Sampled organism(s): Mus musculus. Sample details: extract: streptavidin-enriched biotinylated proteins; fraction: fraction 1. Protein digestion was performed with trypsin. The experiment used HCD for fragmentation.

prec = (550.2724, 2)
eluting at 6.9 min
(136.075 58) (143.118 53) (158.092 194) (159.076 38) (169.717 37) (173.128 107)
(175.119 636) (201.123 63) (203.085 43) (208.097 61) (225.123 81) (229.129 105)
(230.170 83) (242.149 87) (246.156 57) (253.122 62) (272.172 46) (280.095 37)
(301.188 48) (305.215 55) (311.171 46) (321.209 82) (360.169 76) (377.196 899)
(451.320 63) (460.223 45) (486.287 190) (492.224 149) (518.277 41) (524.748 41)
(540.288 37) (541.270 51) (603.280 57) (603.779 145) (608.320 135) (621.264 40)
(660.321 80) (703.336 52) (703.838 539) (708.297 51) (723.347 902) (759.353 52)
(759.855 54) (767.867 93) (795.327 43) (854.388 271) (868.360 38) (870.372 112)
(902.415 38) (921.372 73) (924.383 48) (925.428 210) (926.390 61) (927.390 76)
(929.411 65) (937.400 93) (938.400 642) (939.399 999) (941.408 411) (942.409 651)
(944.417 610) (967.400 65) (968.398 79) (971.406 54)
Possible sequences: {"[+304.2071]-SSEDMAR": "99%"}
Elemental formula: C37[13C]7H75N11[15N]2O17S
Precursor mass error: +0.2 ppm
Backbone bonds with an ion: 6 of 6
Source protein: Translation initiation factor eIF2B subunit beta (Eif2b2, Q99LD9)
Location: 30-36
Taxon: Mus musculus
Precursor neutral mass: 1098.530 Da
Peak identities:
(136.075 58) [none] (143.118 53) [none] (158.092 194) [y1-NH3+] (159.076 38) [none] (169.717 37) [none] (173.128 107) [none]
(175.119 636) [y1+] (201.123 63) [none] (203.085 43) [none] (208.097 61) [none] (225.123 81) [none] (229.129 105) [y2-NH3+]
(230.170 83) [none] (242.149 87) [none] (246.156 57) [y2+] (253.122 62) [none] (272.172 46) [none] (280.095 37) [none]
(301.188 48) [none] (305.215 55) [tag ion] (311.171 46) [none] (321.209 82) [none] (360.169 76) [y3-NH3+] (377.196 899) [y3+]
(451.320 63) [none] (460.223 45) [none] (486.287 190) [none] (492.224 149) [y4+] (518.277 41) [none] (524.748 41) [none]
(540.288 37) [none] (541.270 51) [precursor-H2O++] (603.280 57) [none] (603.779 145) [none] (608.320 135) [b3+] (621.264 40) [y5+]
(660.321 80) [none] (703.336 52) [none] (703.838 539) [none] (708.297 51) [y6+] (723.347 902) [b4+] (759.353 52) [none]
(759.855 54) [none] (767.867 93) [none] (795.327 43) [none] (854.388 271) [b5+] (868.360 38) [none] (870.372 112) [none]
(902.415 38) [none] (921.372 73) [none] (924.383 48) [none] (925.428 210) [b6+] (926.390 61) [none] (927.390 76) [none]
(929.411 65) [none] (937.400 93) [none] (938.400 642) [none] (939.399 999) [none] (941.408 411) [none] (942.409 651) [none]
(944.417 610) [none] (967.400 65) [none] (968.398 79) [none] (971.406 54) [none]